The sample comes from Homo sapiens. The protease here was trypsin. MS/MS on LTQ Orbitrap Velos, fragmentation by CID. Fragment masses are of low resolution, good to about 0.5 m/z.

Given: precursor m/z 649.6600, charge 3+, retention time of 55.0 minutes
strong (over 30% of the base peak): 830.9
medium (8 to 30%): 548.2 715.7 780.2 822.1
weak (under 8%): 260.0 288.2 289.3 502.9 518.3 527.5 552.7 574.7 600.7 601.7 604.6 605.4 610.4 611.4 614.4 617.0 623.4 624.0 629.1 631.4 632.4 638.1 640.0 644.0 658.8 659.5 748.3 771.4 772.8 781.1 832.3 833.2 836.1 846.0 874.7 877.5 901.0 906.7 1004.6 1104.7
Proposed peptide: TWTELNVVVYHGSQASR [almost certain]
Elemental formula: C86H131N25O27 | Calculated monoisotopic mass: 1945.9646 Da | Precursor error: -3.3 ppm | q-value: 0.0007 | Residues whose order the peaks leave open: T1-W2, N6-V7, V9-G12, S13-R17
Marked peaks:
b(2) 288.2
y(9)(2+) 502.9
y(5) 548.2
y(10)(2+) 552.7
precursor-18(3+) 644.0
y(12)(2+) 658.8
y(13)(2+) 715.7
y(14)(2+) 780.2
y(15)(2+) 830.9